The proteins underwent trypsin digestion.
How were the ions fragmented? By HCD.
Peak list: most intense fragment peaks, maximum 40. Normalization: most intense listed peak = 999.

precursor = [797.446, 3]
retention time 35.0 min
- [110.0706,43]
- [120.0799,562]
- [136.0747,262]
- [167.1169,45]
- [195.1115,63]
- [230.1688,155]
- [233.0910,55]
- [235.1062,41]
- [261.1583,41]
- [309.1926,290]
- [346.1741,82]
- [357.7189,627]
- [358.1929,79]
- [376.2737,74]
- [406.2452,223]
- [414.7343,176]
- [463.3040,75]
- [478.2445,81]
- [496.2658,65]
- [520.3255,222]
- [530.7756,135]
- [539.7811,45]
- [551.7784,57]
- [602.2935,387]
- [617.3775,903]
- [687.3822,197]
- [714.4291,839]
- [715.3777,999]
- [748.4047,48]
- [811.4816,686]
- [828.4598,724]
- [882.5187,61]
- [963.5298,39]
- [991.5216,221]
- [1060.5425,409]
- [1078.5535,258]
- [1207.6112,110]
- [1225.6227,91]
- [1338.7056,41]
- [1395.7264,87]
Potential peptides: {"(+229.16)-EENIIYSFLGLAPPPGSK(+229.16)": 0.99}
Mods: a TMT 6/10/11-plex tag on the N-terminus and a TMT 6/10/11-plex tag on K18 | Elemental formula: C106[13C]8H178N22[15N]2O31 | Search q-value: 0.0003 | Observed mass: 2389.316 Da | Order taken from the database: E1-N3
Peak annotations:
120.0799 → imm F
136.0747 → imm Y
167.1169 → internal-PP-CO
195.1115 → internal-PP
230.1688 → cleaved tag
235.1062 → internal-SF
261.1583 → internal-FL
309.1926 → y4++
357.7189 → y5++
376.2737 → y1
406.2452 → y6++
463.3040 → y2
520.3255 → y3
602.2935 → b3
617.3775 → y4
687.3822 → a4
714.4291 → y5
715.3777 → b4
811.4816 → y6
828.4598 → b5
882.5187 → y7
963.5298 → a6
991.5216 → b6
1060.5425 → b7-H2O
1078.5535 → b7
1207.6112 → b8-H2O
1225.6227 → b8
1338.7056 → b9
1395.7264 → b10